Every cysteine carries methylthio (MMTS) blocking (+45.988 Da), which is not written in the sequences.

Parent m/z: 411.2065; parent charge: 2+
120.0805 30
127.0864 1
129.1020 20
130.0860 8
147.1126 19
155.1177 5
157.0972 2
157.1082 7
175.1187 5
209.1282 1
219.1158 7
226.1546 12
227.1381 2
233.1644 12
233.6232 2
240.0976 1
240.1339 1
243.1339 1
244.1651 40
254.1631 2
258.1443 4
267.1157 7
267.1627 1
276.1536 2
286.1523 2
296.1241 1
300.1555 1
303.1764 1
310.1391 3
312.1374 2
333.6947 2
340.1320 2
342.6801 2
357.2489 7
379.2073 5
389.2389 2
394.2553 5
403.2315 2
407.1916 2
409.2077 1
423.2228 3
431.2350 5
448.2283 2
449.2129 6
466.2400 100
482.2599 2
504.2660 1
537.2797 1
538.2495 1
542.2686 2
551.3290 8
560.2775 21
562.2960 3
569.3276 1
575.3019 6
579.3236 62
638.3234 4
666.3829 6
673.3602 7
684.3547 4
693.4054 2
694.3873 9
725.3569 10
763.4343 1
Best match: M[Oxidation]VADIEK (confidence 0.90)
PTMs: oxidation on M1
Matched intensity: 15%
Bonds covered: 5 of 6
Neutral mass: 820.398 Da
Order not shown by the fragments: M1-V2
Assignments: 129.1020 y1-18, 130.0860 y1-17, 147.1126 y1, 219.1158 a2, 258.1443 y2-18, 276.1536 y2, 379.2073 parent-64^2+, 389.2389 y3, 482.2599 b5-64, 504.2660 y4, 575.3019 y5
Another precursor seems to contribute: RPPDLPK, 2+, precursor 411.74. Ions: 244.1651 y2, 254.1631 b2, 357.2489 y3, 466.2400 b4, 569.3276 y5, 579.3236 b5, 666.3829 y6

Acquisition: Source organism: Marchantia polymorpha. Enzyme used for proteolysis: trypsin. Acquisition: HCD on Orbitrap Exploris 480.